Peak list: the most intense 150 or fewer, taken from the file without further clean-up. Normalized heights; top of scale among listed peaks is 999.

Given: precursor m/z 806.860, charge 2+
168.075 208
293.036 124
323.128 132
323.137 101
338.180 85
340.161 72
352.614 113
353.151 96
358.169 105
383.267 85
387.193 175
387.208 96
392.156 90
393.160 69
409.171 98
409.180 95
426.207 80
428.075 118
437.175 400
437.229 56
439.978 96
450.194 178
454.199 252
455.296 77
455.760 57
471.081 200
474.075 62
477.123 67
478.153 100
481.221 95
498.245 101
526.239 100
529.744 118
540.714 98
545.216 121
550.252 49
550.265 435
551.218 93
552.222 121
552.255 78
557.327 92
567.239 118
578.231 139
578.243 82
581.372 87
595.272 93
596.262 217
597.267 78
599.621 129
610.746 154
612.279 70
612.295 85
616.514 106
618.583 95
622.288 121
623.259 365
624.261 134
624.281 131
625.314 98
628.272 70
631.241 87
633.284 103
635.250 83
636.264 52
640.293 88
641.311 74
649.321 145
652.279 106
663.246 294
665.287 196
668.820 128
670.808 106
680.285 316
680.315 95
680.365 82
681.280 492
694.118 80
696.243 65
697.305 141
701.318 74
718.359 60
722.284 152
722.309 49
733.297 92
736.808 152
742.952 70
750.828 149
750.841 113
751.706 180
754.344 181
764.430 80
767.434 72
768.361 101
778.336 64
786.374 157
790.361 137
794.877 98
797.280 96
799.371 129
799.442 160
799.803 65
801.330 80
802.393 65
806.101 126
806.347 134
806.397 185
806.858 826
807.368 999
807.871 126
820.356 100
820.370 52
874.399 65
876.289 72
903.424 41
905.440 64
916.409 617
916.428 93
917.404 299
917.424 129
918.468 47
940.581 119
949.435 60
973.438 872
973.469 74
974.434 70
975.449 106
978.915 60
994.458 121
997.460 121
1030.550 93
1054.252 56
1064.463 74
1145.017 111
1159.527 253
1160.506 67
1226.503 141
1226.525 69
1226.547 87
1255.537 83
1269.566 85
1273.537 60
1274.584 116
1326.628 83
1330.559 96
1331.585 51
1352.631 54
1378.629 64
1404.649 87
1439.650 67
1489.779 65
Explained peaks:
387.193 → y3 +PDR
550.265 → y4 +Y
665.287 → y5 +D
722.309 → y6 +G
916.409 → y8 +PP
973.438 → y9 +G
1159.527 → y10 +W
1273.537 → y11 +N
1330.559 → y12 +G
701.318 → y13 2+ +A
340.161 → b4
454.199 → b5 +N
640.293 → b6 +W
697.305 → b7 +G
1226.503 → b12
450.194 → y8-NH3 2+
1255.537 → y11-H2O
628.272 → y11-H2O 2+
437.175 → b5-NH3
623.259 → b6-NH3
680.285 → b7-NH3
874.399 → b9-NH3
426.207 → a5
806.858 → parent 2+
526.239 → PAGNW internal
624.261 → b6-NH3 M+1
917.404 → y8 M+1
974.434 → y9 M+1
Best hit: [Carbamidomethyl]-GPAGNWGPPGDYPDR (prob. 0.55); else none of these (prob. 0.45)
Observed mass: 1611.705 Da

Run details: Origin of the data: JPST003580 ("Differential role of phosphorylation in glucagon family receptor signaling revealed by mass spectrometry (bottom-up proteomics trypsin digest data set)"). The biological source of the sample is Homo sapiens. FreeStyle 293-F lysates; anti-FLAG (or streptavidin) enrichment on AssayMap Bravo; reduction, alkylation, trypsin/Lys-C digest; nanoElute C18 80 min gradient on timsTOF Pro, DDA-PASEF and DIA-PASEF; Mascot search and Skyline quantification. Conditions of this sample: strain: FreeStyle 293-F; material: cells; treatment: biotinylated GCGR agonist; dose: 1 µM; time: 10 min. Digestion of the proteins employed trypsin.